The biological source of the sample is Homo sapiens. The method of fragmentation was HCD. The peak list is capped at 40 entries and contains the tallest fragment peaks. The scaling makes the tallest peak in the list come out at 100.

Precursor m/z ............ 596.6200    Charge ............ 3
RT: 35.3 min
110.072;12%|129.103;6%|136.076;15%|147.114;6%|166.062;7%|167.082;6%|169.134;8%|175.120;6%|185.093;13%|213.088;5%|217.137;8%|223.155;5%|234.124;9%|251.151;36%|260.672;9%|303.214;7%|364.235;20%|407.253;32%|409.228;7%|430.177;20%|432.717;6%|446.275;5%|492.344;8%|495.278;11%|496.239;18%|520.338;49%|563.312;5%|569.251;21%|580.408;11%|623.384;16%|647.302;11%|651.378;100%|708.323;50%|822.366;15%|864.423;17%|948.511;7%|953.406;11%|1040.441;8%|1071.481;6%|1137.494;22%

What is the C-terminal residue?
K (lysine).

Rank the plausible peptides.
RIHLMPSMNPDGYEK (probable)

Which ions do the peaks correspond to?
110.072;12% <imm. H>|129.103;6% <y1-H2O>|136.076;15% <imm. Y>|147.114;6% <y1>|166.062;7% <?>|167.082;6% <int(PS-H2O)>|169.134;8% <?>|175.120;6% <?>|185.093;13% <int(PS)>|213.088;5% <int(PD)>|217.137;8% <?>|223.155;5% <int(IH-CO)>|234.124;9% <?>|251.151;36% <int(IH)>|260.672;9% <b4++>|303.214;7% <?>|364.235;20% <int(IHL)>|407.253;32% <b3>|409.228;7% <b7-H2O++>|430.177;20% <int(PSMN)>|432.717;6% <?>|446.275;5% <?>|492.344;8% <a4>|495.278;11% <int(IHLM)>|496.239;18% <y4>|520.338;49% <b4>|563.312;5% <?>|569.251;21% <y10++>|580.408;11% <?>|623.384;16% <a5>|647.302;11% <?>|651.378;100% <b5>|708.323;50% <y6>|822.366;15% <y7>|864.423;17% <?>|948.511;7% <?>|953.406;11% <y8>|1040.441;8% <y9>|1071.481;6% <?>|1137.494;22% <y10>

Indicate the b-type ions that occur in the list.
b3, b4 and b5.